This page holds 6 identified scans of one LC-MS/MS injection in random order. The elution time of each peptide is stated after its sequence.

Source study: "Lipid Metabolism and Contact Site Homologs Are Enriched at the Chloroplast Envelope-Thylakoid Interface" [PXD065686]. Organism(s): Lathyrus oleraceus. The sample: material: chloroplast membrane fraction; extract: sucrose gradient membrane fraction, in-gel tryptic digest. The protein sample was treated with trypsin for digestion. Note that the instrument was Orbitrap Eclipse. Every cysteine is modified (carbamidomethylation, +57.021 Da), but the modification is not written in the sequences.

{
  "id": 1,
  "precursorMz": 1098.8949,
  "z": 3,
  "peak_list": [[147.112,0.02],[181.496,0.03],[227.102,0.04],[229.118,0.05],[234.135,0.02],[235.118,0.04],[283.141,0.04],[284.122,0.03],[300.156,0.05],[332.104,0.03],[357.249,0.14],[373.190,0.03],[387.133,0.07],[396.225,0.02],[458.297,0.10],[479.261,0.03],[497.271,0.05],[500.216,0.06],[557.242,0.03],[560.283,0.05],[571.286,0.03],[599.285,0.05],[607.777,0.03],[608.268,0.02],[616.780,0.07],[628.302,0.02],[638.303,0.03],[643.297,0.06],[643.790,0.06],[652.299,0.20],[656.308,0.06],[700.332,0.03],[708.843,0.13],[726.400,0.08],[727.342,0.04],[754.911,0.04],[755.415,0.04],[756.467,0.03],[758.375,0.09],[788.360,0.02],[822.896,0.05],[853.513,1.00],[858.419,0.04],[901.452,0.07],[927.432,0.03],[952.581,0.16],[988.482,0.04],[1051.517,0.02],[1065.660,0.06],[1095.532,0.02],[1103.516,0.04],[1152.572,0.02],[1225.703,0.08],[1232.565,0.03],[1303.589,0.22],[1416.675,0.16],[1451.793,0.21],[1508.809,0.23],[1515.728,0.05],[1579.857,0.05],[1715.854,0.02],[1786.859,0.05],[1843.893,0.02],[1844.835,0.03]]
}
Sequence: HPDPIGNGLSDEAIVEAAGPECLVPGQITPIK (prob. 0.99)
Peaks accounted for:
ion	m/z
y8	853.513
y14	1508.809
b13	1303.589
y13	1451.793
b13 2+	652.299
b14	1416.675
y9	952.581
y3	357.249
b14 2+	708.843
y4	458.297
b15 2+	758.375
y13 2+	726.400
y11	1225.703
b12 2+	616.780
internal-PEC	387.133
b9	901.452
b13-H2O 2+	643.297
b13-NH3 2+	643.790
internal-PECL	500.216
y10	1065.660
y15	1579.857
b15	1515.728
internal-VE	229.118
b18	1786.859
b5	560.283
internal-PGQIT	497.271
internal-PECLV	599.285
internal-VEA	300.156
b16 2+	822.896
internal-PE	227.102
b11	1103.516
b17 2+	858.419
internal-PGQ	283.141
b2	235.118
b10	988.482
y14 2+ M+1	755.415
y14 2+	754.911
y7	756.467
b12	1232.565
b12-H2O 2+	607.777
internal-GPE	284.122
b14-NH3 2+	700.332
internal-CLV	373.190
b8	788.360
b12-NH3 2+	608.268
y1	147.112
b19	1843.893
internal-PGQI	396.225
Retention time: 95.3 min

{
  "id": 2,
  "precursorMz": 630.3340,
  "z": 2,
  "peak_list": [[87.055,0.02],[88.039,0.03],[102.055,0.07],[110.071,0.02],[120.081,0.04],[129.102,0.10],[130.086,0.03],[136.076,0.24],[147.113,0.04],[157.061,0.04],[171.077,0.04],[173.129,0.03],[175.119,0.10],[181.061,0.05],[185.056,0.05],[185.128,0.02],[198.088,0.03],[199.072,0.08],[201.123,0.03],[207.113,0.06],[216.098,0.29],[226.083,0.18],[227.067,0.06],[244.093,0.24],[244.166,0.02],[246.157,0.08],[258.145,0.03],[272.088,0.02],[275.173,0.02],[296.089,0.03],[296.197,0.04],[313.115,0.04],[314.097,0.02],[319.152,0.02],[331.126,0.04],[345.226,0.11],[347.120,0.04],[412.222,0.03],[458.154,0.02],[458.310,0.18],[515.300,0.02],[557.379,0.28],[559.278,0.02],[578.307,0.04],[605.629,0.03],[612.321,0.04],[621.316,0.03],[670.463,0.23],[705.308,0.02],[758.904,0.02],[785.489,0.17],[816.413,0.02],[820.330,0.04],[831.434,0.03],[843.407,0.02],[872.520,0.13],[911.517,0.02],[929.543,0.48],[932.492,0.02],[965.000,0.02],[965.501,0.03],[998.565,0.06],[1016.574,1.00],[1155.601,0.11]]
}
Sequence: NESGSDIVIVAR (prob. 0.99)
Peaks accounted for:
ion	m/z
y10	1016.574
y9	929.543
a2	216.098
y5	557.379
b2	244.093
y6	670.463
y4	458.310
b2-H2O	226.083
y7	785.489
y8	872.520
y3	345.226
y1	175.119
y2	246.157
imm(E)	102.055
y10-H2O	998.565
b2-NH3	227.067
b3-H2O	313.115
b3	331.126
internal-SGSD	347.120
imm(D)	88.039
b5-NH3	458.154
a1	87.055
b3-NH3	314.097
Retention time: 44.9 min

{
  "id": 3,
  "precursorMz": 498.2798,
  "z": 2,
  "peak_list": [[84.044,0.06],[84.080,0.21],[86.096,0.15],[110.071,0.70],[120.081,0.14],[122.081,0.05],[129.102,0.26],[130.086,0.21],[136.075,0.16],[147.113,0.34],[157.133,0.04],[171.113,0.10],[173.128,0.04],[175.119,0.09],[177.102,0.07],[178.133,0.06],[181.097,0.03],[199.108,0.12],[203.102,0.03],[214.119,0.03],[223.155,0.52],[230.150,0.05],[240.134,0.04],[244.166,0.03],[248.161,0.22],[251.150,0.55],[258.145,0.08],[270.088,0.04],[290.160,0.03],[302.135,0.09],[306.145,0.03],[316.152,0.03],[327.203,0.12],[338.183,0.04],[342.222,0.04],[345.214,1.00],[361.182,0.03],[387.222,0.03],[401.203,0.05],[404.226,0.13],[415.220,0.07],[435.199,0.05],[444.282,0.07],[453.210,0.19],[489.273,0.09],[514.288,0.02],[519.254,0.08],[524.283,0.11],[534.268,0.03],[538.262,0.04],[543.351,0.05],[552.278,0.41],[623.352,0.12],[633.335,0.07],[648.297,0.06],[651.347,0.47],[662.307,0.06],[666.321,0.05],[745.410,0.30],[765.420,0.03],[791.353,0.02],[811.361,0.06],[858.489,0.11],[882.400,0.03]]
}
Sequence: HLSDVVPTK (prob. 0.99)
Peaks accounted for:
ion	m/z
y3	345.214
imm(H)	110.071
b2	251.150
a2	223.155
b6	651.347
b5	552.278
y1	147.113
y7	745.410
y1-H2O	129.102
y2	248.161
y1-NH3	130.086
imm(K-NH3)	84.080
b4	453.210
imm(L/I)	86.096
y3-H2O	327.203
a6	623.352
internal-PT	199.108
a5	524.283
y8	858.489
internal-PT-CO	171.113
precursor-H2O 2+	489.273
internal-SDV	302.135
b6-H2O	633.335
y4	444.282
internal-LSDV	415.220
y2-H2O	230.150
y5	543.351
b4-H2O	435.199
internal-SDVV	401.203
b3	338.183
b5-H2O	534.268
internal-LSD	316.152
internal-PT-H2O	181.097
Retention time: 20.4 min

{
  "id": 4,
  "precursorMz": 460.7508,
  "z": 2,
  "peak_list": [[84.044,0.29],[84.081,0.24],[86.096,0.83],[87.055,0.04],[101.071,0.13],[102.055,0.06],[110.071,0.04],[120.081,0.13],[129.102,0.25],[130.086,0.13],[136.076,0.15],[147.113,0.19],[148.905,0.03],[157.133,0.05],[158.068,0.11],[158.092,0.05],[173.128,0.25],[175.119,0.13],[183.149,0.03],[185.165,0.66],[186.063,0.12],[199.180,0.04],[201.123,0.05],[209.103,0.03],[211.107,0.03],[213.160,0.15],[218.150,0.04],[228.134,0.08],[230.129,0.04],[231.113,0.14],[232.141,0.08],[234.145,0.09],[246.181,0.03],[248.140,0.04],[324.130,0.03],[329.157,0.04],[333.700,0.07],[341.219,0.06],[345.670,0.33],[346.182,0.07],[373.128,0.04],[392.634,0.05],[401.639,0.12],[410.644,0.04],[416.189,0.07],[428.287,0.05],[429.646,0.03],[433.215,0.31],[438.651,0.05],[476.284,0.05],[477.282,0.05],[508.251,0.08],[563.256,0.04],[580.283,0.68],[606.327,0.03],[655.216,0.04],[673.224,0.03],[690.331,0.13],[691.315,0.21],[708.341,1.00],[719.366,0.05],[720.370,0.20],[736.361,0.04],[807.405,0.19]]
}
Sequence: IVQFSNGR (prob. 0.99)
Peaks accounted for:
ion	m/z
y6	708.341
imm(L/I)	86.096
y5	580.283
a2	185.165
y6-H2O 2+	345.670
y4	433.215
imm(Q-NH3)	84.044
y6-NH3	691.315
y7	807.405
b2	213.160
imm(F)	120.081
y6-H2O	690.331
y1	175.119
imm(Q)	101.071
internal-VQ	228.134
y2	232.141
y4-NH3	416.189
y3	346.182
b3	341.219
y1-NH3	158.092
y5-NH3	563.256
imm(N)	87.055
y3-NH3	329.157
Retention time: 21.0 min

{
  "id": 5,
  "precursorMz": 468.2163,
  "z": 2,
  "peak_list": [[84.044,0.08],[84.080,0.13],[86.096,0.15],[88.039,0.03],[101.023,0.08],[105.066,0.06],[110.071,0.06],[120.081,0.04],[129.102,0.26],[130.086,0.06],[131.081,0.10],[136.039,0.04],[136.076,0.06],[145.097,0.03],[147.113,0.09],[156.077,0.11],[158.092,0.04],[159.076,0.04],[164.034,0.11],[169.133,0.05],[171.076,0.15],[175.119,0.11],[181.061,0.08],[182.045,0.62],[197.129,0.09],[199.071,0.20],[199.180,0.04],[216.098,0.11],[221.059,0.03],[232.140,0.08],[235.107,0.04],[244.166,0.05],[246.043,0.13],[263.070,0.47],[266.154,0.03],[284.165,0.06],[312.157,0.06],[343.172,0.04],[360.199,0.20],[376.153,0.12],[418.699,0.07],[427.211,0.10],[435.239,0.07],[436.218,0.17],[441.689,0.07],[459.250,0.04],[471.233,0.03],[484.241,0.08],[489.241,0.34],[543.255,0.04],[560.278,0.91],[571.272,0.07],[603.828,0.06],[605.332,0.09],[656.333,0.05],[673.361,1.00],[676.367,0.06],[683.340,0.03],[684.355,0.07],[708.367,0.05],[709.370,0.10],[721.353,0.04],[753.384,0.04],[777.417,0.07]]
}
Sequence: DM[Oxidation]LAEQGR (prob. 0.99)
Peaks accounted for:
ion	m/z
y6	673.361
y5	560.278
b2	263.070
y4	489.241
y3	360.199
b2-CH4SO	199.071
precursor-CH4SO 2+	436.218
imm(L/I)	86.096
b3	376.153
y1	175.119
imm(E-H2O)	84.044
y2	232.140
b3-CH4SO	312.157
y6-NH3	656.333
y1-NH3	158.092
y3-NH3	343.172
y5-NH3	543.255
y4-H2O	471.233
a1	88.039
Retention time: 12.7 min

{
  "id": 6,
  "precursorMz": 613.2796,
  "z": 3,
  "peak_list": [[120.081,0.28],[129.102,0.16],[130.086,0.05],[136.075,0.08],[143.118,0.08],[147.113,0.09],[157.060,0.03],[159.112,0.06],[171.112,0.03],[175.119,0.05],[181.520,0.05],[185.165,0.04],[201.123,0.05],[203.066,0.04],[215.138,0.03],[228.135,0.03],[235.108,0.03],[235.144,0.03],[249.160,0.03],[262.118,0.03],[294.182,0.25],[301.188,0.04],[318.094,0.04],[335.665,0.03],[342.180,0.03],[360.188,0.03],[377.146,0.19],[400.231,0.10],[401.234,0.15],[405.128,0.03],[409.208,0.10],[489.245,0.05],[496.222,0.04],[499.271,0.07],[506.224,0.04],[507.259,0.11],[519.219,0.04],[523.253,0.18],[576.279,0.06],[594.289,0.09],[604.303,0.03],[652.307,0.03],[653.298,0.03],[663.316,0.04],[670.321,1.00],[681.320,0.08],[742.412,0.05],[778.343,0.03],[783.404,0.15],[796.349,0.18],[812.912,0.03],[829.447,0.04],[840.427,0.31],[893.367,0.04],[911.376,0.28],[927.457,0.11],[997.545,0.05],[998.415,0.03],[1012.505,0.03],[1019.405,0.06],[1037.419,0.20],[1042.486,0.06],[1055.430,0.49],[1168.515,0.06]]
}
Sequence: KGSSFSSDDSGIFNDFK (prob. 0.99)
Peaks accounted for:
ion	m/z
y5	670.321
b11	1055.430
y7	840.427
b9	911.376
imm(F)	120.081
y2	294.182
b11-H2O	1037.419
internal-FND	377.146
y4	523.253
b8	796.349
y1-H2O	129.102
y6	783.404
y8	927.457
b5	507.259
y3	409.208
y1	147.113
b6	594.289
internal-GI-CO	143.118
b7	681.320
y9	1042.486
b6-H2O	576.279
b12	1168.515
y1-NH3	130.086
b5-H2O	489.245
y4-NH3	506.224
b7-H2O	663.316
b11-H2O 2+	519.219
b9-H2O	893.367
internal-SD	203.066
internal-SDD	318.094
y5-NH3	653.298
b4	360.188
internal-SSDD	405.128
b10	998.415
b4-H2O	342.180
internal-GI	171.112
b8-H2O	778.343
internal-SF	235.108
internal-FN	262.118
y5-H2O	652.307
y5 2+	335.665
Retention time: 68.4 min